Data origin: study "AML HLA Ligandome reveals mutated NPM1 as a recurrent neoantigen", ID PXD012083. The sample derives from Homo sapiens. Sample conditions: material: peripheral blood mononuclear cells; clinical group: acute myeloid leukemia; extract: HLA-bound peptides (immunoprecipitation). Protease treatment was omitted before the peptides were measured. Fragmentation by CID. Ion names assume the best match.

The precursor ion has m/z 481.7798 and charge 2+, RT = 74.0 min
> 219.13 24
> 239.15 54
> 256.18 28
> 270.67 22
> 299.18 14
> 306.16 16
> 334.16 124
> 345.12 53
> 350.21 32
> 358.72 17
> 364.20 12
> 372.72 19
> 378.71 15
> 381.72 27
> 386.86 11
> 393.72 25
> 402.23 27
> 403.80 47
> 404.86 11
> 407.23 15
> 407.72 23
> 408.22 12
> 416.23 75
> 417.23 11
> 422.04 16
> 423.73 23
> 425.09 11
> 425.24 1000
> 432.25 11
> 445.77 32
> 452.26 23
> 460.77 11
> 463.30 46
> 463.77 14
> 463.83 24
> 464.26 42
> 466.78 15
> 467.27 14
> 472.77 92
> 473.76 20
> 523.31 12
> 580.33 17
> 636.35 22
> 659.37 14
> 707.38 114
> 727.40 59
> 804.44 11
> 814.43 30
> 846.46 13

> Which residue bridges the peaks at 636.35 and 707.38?
It works out to 71.03, which fits alanine (A) (residue mass 71.04).

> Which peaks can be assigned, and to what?
m/z 219.13: y2 +SL
m/z 636.35: y6
m/z 707.38: y7 +A
m/z 432.25: y8^2 +R
m/z 256.18: b2 +VR
m/z 270.67: b5^2 +AGR
m/z 299.18: b6^2 +G
m/z 372.72: b7^2 +F
m/z 416.23: b8^2 +S
m/z 846.46: y8-17
m/z 423.73: y8-17^2
m/z 239.15: b2-17
m/z 523.31: b5-17
m/z 580.33: b6-17
m/z 727.40: b7-17
m/z 364.20: b7-17^2
m/z 814.43: b8-17
m/z 407.23: b8-18^2
m/z 407.72: b8-17^2
m/z 472.77: p-18^2

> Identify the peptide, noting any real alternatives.
VRAGRGFSL
Probability: 99%

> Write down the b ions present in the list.
b2, b5, b6, b7 and b8.

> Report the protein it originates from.
Large ribosomal subunit protein eL13 (RPL13, P26373), residues 70 to 78.